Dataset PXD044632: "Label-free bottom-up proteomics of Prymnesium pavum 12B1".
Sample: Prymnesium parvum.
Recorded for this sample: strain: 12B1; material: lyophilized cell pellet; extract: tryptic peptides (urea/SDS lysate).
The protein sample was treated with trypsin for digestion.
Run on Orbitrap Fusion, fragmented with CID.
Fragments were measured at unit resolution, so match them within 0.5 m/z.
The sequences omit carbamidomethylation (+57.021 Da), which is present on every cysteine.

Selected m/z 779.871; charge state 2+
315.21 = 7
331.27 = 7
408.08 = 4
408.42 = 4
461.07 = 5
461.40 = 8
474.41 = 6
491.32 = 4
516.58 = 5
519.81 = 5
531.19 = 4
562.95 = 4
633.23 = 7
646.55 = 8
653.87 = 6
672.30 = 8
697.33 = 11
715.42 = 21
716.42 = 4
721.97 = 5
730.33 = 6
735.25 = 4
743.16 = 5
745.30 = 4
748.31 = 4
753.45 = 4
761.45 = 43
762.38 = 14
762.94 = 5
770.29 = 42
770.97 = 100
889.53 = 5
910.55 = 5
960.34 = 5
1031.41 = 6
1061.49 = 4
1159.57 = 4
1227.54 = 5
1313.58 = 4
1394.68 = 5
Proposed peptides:
#1 DAAAAGAAADKAEAEAR [90%]
Calculated mass: 1557.7383 Da; Explained intensity: 32%; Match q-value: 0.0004; Protein match: Mono(ADP-ribosyl)transferase (AB1Y20_022418, A0AB34JHW2); Protein positions: 598-614; Neutral mass: 1557.727 Da; Stretches of unproven order: D1-A5, G6-A7, D10-K11, A12-E15, A16-R17
Peak assignments:
y6	646.55
precursor-18^2	770.97
y8	889.53
y9	960.34
y10	1031.41
y12	1159.57
b15	1313.58